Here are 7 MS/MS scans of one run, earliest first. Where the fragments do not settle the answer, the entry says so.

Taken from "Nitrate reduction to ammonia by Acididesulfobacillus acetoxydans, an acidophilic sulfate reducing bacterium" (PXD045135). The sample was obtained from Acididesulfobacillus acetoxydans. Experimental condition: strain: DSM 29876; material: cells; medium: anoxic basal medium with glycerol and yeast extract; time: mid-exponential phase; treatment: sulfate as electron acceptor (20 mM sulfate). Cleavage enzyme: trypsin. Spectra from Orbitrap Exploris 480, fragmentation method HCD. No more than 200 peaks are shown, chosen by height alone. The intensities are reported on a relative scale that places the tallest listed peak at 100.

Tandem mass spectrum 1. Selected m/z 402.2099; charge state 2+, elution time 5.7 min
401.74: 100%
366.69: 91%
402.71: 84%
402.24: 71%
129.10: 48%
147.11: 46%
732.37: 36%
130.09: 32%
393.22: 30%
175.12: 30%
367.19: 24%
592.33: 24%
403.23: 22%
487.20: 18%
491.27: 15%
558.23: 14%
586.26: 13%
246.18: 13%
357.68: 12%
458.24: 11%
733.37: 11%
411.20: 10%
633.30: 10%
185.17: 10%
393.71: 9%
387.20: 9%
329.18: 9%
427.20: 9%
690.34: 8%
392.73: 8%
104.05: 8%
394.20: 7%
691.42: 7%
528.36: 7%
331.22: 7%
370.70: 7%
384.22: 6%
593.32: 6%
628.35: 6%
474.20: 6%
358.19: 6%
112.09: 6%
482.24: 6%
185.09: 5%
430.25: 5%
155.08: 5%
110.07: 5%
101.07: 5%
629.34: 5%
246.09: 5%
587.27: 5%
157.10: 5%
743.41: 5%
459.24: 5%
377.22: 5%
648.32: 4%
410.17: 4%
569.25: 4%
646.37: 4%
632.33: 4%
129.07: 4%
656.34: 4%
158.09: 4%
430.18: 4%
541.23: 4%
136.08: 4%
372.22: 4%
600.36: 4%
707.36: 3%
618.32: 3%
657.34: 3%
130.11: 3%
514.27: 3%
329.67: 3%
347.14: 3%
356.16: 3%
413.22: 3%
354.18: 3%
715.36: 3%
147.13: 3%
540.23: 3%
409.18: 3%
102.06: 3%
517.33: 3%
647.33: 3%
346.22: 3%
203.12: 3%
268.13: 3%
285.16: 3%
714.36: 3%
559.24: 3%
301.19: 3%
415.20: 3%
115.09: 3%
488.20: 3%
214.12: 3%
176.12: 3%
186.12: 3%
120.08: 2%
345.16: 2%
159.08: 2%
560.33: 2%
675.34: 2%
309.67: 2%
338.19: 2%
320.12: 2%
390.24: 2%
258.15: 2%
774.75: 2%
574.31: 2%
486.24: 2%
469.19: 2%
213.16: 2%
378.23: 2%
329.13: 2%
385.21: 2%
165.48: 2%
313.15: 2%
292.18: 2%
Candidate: AGTT[-18.0106]NMVK (prob. 65%); else AGT[-18.0106]TNMVK (prob. 25%)
The doubt is over which residue is modified.
Taxon: Acididesulfobacillus acetoxydans | Measured neutral mass: 802.405 Da
Annotation (first sequence):
| m/z | ion |
|---|---|
| 101.07 | a2 |
| 104.05 | Imm-M |
| 129.07 | b2 |
| 129.10 | y1-H2O |
| 130.09 | y1-NH3 |
| 130.11 | y1-H2O 13C |
| 147.11 | y1 |
| 157.10 | int(TT[-18.0106]-CO) |
| 159.08 | int(GT) |
| 185.09 | int(TT[-18.0106]) |
| 246.09 | int(NM) |
| 246.18 | y2 |
| 285.16 | a4 |
| 313.15 | b4 |
| 329.13 | int(T[-18.0106]NM) |
| 329.18 | y6-H2O++ |
| 329.67 | y6-NH3++ |
| 345.16 | int(NMV) |
| 356.16 | int(GTT[-18.0106]N) |
| 357.68 | y7-H2O++ |
| 358.19 | y7-H2O++ 13C |
| 366.69 | y7++ |
| 367.19 | y7++ 13C |
| 377.22 | y3 |
| 378.23 | y3 13C |
| 409.18 | b5-H2O |
| 410.17 | b5-NH3 |
| 427.20 | b5 |
| 430.18 | int(TT[-18.0106]NM) |
| 491.27 | y4 |
| 540.23 | b6-H2O |
| 558.23 | b6 |
| 574.31 | y5 |
| 657.34 | y6-H2O |
| 675.34 | y6 |
| 714.36 | y7-H2O |
| 715.36 | y7-NH3 |
| 732.37 | y7 |
| 733.37 | y7 13C |

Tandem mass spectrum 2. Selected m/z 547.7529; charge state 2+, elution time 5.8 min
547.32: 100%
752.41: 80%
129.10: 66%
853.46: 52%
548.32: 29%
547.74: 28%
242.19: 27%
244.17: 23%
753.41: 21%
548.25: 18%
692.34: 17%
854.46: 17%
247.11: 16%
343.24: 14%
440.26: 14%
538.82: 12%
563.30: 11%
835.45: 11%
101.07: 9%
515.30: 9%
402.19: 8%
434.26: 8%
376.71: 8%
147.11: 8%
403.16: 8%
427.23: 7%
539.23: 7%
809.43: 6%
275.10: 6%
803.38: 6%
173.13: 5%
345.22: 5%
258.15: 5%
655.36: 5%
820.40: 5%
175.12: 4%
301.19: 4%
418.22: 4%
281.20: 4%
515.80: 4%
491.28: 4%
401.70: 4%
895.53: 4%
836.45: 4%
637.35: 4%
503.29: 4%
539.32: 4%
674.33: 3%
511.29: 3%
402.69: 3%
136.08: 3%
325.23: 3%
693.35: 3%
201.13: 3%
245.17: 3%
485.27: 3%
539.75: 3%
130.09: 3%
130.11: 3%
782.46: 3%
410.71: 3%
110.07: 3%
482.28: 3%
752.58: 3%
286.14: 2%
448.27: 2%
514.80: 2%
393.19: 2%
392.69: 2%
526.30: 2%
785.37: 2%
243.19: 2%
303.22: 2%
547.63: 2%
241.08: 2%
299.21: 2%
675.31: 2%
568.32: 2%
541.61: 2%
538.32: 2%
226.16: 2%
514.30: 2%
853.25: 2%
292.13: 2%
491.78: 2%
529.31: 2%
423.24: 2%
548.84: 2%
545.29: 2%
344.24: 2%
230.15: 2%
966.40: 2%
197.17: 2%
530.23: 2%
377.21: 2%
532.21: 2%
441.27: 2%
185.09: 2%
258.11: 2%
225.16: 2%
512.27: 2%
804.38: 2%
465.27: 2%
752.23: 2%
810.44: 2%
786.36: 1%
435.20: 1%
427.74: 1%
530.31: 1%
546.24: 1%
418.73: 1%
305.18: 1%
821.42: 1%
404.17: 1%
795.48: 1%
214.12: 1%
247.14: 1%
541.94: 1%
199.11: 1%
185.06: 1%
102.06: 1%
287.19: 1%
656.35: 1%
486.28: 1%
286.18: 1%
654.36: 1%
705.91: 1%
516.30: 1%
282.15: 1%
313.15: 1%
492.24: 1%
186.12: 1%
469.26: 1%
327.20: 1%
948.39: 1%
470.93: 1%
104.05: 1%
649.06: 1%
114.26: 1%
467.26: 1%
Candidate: [-18.0106]-EYQEEMRK (prob. 75%); else anything else (prob. 25%)
Measured neutral mass: 1093.491 Da
Annotation:
| m/z | ion |
|---|---|
| 101.07 | Imm-Q |
| 102.06 | Imm-E |
| 104.05 | Imm-M |
| 129.10 | y1-H2O |
| 130.09 | y1-NH3 |
| 130.11 | y1-H2O 13C |
| 136.08 | Imm-Y |
| 147.11 | y1 |
| 247.11 | a2 |
| 275.10 | b2 |
| 282.15 | y4++ |
| 303.22 | y2 |
| 401.70 | y6-H2O++ |
| 402.19 | y6-NH3++ |
| 402.69 | y6-NH3++ 13C |
| 403.16 | b3 |
| 404.17 | b3 13C |
| 410.71 | y6++ |
| 434.26 | y3 |
| 492.24 | y7++ |
| 532.21 | b4 |
| 545.29 | y4-H2O |
| 546.24 | int(EEMR) |
| 563.30 | y4 |
| 674.33 | y5-H2O |
| 675.31 | y5-NH3 |
| 692.34 | y5 |
| 693.35 | y5 13C |
| 803.38 | y6-NH3 |
| 804.38 | y6-NH3 13C |
| 820.40 | y6 |
| 948.39 | b7 |

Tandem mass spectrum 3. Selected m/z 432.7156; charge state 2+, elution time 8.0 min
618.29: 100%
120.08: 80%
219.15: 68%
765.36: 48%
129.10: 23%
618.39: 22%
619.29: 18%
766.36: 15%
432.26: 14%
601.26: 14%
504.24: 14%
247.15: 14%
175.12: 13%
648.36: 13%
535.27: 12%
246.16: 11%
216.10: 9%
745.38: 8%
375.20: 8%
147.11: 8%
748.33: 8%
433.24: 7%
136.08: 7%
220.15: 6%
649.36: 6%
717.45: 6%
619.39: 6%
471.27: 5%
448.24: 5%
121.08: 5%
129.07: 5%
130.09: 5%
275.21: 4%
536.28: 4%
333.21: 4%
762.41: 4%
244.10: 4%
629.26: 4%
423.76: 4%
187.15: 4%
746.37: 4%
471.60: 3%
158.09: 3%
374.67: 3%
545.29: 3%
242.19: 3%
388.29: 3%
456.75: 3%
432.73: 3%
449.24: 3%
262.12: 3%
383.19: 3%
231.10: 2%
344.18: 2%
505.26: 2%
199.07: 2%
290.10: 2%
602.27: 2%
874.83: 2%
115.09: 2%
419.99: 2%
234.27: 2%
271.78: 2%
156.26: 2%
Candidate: VFNEEAR (prob. 99%)
Molecular formula: C37H57N11O13 | Theoretical neutral mass: 863.4137 Da | Share of listed intensity explained: 65% | Cleavages seen: 6 of 6 | Taxon: Acididesulfobacillus acetoxydans | Measured neutral mass: 863.417 Da
Annotation:
| m/z | ion |
|---|---|
| 120.08 | Imm-F |
| 121.08 | Imm-F 13C |
| 158.09 | y1-NH3 |
| 175.12 | y1 |
| 216.10 | int(NE-CO) |
| 219.15 | a2 |
| 220.15 | a2 13C |
| 244.10 | int(NE) |
| 246.16 | y2 |
| 247.15 | b2 |
| 374.67 | y6-NH3++ |
| 375.20 | y3 |
| 504.24 | y4 |
| 601.26 | b5-H2O |
| 618.29 | y5 |
| 619.29 | y5 13C |
| 748.33 | y6-NH3 |
| 765.36 | y6 |
| 766.36 | y6 13C |

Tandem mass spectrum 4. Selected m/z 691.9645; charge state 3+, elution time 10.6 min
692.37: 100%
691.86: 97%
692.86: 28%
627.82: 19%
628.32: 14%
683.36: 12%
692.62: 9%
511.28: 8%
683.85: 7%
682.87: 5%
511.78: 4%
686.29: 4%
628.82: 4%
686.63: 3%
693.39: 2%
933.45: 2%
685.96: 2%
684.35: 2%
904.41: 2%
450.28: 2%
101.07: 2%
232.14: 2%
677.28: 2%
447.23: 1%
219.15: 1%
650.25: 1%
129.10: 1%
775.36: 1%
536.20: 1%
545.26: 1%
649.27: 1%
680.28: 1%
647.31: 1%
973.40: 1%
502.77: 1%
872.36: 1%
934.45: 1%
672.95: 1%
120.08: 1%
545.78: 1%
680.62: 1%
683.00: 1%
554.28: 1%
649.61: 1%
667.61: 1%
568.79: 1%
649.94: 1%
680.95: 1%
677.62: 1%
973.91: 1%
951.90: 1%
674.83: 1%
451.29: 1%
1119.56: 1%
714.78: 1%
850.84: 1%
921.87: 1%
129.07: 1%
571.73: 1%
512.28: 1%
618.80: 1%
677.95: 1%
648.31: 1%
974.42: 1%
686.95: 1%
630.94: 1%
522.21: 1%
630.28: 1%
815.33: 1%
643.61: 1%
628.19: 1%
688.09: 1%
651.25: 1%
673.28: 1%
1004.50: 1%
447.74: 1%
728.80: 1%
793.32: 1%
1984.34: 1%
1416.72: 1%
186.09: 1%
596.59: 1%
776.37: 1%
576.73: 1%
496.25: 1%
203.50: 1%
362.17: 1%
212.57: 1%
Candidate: GAGTSAEETTQVEQGTGAEGR + a calcium ion in place of two protons (+37.947 Da) (site open) (prob. 40%); else anything else (prob. 60%)
Measured neutral mass: 2072.872 Da
Annotation:
| m/z | ion |
|---|---|
| 101.07 | a2 |
| 129.07 | b2 |
| 186.09 | b3 |
| 232.14 | y2 |
| 630.28 | y7-NH3 |
| 647.31 | y7 |
| 648.31 | y7 13C |
| 649.27 | y19+++ |
| 649.61 | y19+++ 13C |
| 649.94 | y19+++ 13C2 |
| 672.95 | y20+++ |
| 673.28 | y20+++ 13C |
| 685.96 | prec-H2O+++ |
| 686.29 | prec-NH3+++ |
| 686.63 | prec-NH3+++ 13C |
| 775.36 | y8 |
| 776.37 | y8 13C |
| 815.33 | y15++ |
| 850.84 | y16++ |
| 904.41 | y9 |
| 973.40 | y19++ |
| 973.91 | y19++ 13C |

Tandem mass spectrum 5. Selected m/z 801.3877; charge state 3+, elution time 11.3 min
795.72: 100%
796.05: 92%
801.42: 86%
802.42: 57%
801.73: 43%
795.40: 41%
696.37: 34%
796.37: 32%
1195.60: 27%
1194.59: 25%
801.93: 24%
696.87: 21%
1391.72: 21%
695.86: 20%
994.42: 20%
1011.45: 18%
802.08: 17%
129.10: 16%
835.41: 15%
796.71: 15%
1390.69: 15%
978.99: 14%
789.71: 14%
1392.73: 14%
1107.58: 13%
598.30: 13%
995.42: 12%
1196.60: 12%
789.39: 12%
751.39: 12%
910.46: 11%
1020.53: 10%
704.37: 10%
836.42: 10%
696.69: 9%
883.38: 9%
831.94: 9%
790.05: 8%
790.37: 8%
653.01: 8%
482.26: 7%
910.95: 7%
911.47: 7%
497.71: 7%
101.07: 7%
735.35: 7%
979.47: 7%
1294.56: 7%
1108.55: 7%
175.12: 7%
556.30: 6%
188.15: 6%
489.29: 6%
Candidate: QADMHSAAAQPVSSGKMTNNLSR selected as M+1 (prob. 85%); else anything else (prob. 15%)
Molecular formula: C96H161N33O35S2 | Theoretical neutral mass: 2400.1274 Da | Share of listed intensity explained: 35% | Cleavages seen: 11 of 22 | Taxon: Acididesulfobacillus acetoxydans | Measured neutral mass: 2401.141 Da (M+1 peak)
Annotation:
| m/z | ion |
|---|---|
| 101.07 | a1 |
| 175.12 | y1 |
| 482.26 | y8++ |
| 489.29 | y4 |
| 497.71 | b10-NH3++ |
| 695.86 | y13++ |
| 696.37 | y13++ 13C |
| 696.87 | y13++ 13C2 |
| 704.37 | y6 |
| 751.39 | y14-NH3++ |
| 795.40 | y15++ |
| 835.41 | y7 |
| 836.42 | y7 13C |
| 883.38 | b9 |
| 994.42 | b10-NH3 |
| 995.42 | b10-NH3 13C |
| 1011.45 | b10 |
| 1020.53 | y9 |
| 1107.58 | y10 |
| 1194.59 | y11 |
| 1195.60 | y11 13C |
| 1196.60 | y11 13C2 |
| 1390.69 | y13 |

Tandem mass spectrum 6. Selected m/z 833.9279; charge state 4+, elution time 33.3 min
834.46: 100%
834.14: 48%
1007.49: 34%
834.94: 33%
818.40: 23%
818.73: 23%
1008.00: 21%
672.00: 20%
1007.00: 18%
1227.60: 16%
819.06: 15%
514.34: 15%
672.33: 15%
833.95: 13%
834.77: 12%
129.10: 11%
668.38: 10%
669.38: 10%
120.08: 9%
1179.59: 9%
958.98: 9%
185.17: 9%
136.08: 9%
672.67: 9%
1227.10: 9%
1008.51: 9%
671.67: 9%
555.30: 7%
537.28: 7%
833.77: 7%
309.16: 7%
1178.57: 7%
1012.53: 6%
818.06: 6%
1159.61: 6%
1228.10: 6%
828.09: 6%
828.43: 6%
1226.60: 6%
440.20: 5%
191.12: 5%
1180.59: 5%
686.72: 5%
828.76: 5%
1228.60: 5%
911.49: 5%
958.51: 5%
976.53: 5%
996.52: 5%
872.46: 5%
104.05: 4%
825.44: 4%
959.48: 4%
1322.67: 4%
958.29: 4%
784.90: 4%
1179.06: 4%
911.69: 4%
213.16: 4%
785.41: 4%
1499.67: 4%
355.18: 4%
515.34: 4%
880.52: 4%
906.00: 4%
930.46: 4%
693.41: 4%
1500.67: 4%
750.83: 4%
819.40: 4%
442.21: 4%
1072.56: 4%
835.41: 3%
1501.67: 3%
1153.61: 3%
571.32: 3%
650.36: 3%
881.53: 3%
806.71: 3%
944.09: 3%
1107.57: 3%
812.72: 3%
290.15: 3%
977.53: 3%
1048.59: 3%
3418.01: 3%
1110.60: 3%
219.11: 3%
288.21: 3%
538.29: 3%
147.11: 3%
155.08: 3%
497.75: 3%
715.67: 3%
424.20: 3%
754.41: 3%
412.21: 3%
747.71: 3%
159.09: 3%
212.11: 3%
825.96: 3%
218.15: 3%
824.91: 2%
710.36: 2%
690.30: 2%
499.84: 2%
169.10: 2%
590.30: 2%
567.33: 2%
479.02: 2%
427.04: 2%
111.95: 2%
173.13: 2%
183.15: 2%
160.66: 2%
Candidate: IVPAWSILPPNMPGYQEN[+0.9840]PSGYKYDPAKAK (prob. 70%); else IVPAWSILPPNMPGYQ[+0.9840]ENPSGYKYDPAKAK (prob. 10%); else anything else (prob. 20%)
The doubt is over which residue is modified.
Measured neutral mass: 3331.682 Da
Annotation (first sequence):
| m/z | ion |
|---|---|
| 104.05 | Imm-M |
| 129.10 | y1-H2O |
| 136.08 | Imm-Y |
| 147.11 | y1 |
| 159.09 | Imm-W |
| 185.17 | a2 |
| 213.16 | b2 |
| 218.15 | y2 |
| 309.16 | int(PPN) |
| 355.18 | int(PAW) |
| 440.20 | int(PPNM) |
| 442.21 | int(PAWS) |
| 514.34 | y5 |
| 515.34 | y5 13C |
| 555.30 | int(PAWSI) |
| 567.33 | b5 |
| 668.38 | int(PAWSIL) |
| 672.00 | y18+++ |
| 672.33 | y18+++ 13C |
| 672.67 | y18+++ 13C2 |
| 715.67 | y19+++ |
| 784.90 | y14++ |
| 785.41 | y14++ 13C |
| 818.40 | y22+++ |
| 818.73 | y22+++ 13C |
| 880.52 | b8 |
| 930.46 | y16++ |
| 958.98 | y17++ |
| 959.48 | y17++ 13C |
| 1007.49 | y18++ |
| 1008.00 | y18++ 13C |
| 1008.51 | y18++ 13C2 |
| 1178.57 | y21++ |

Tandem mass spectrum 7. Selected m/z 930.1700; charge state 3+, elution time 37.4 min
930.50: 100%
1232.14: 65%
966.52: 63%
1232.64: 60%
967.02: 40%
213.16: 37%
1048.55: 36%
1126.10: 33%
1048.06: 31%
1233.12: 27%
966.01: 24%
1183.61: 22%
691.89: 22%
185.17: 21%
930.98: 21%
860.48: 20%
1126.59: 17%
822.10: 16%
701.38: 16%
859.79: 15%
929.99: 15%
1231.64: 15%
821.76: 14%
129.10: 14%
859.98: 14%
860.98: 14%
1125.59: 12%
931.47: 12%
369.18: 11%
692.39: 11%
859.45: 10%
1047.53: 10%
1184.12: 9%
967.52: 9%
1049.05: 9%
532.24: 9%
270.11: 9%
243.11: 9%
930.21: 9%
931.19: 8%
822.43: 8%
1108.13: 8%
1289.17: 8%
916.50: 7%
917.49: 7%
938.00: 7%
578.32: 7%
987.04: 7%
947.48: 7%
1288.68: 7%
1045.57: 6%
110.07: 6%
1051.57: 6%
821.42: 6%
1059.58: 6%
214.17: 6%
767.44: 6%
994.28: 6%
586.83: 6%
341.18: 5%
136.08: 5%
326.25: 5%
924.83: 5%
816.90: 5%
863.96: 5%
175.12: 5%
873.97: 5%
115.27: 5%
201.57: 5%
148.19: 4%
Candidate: unidentified
Measured neutral mass: 2787.488 Da